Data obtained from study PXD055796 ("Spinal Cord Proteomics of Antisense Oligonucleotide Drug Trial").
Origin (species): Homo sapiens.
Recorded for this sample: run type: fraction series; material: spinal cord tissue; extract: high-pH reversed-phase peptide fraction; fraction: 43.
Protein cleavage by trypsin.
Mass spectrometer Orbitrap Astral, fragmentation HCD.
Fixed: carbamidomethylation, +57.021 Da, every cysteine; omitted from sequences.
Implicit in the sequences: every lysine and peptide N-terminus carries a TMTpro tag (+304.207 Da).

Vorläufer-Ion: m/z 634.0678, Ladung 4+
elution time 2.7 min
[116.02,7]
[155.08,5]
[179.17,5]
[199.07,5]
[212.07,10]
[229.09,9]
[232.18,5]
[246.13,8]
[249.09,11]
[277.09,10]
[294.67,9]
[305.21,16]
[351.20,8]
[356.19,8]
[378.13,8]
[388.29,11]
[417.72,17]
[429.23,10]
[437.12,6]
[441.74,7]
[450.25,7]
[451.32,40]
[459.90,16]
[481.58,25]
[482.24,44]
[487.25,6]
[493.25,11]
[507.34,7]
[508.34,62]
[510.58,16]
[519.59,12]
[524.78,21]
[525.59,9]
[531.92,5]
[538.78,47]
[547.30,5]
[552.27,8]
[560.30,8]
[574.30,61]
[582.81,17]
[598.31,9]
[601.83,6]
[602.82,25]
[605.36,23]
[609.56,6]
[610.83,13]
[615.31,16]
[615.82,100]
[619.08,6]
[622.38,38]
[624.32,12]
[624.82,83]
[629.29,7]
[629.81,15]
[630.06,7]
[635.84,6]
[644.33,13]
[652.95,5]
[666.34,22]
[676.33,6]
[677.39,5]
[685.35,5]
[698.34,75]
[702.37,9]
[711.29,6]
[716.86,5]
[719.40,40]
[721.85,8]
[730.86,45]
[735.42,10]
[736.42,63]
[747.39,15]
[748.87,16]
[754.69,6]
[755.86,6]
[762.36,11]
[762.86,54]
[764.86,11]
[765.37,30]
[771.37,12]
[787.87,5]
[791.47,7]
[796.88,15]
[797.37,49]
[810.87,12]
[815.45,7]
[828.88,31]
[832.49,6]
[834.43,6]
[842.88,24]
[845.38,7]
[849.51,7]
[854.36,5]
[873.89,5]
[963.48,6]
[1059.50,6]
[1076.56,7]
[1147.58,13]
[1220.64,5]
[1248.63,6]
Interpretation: EREDEIATM[Oxidation]ECINNGK
Conf.: 98%
Modifications: oxidation on M9; Elemental formula: C91[13C]14H175N25[15N]4O38S2; Theoretical neutral mass: 2532.2445 Da; Mass error: -1.0 ppm; Bond coverage: 13 of 15; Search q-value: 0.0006; Protein's organism: Homo sapiens; Precursor neutral mass: 2532.242 Da; Order not fixed by the main ion series: E1-E3
Marked peaks: y1 451.32 | y2 508.34 | y3 622.38 | y4 736.42 | y5 849.51 | b3 719.40 | b4 834.43 | b4++ 417.72 | b5 963.48 | b5++ 482.24 | b6 1076.56 | b6++ 538.78 | b7 1147.58 | b7++ 574.30 | b8 1248.63 | b8++ 624.82 | b9++ 698.34 | b10++ 762.86 | b11++ 842.88 | y3-NH3 605.36 | y5-NH3 832.49 | b3-NH3 702.37 | b3-H2O++ 351.20 | b8-H2O++ 615.82 | a8 1220.64 | prec-NH3++++ 629.81 | internal-NN 229.09 | internal-TM[Oxidation] 249.09 | internal-M[Oxidation]E 277.09 | internal-TM[Oxidation]E 378.13 | internal-M[Oxidation]EC 437.12 | whole tag 305.21 | prec-NH3++++ 13C 630.06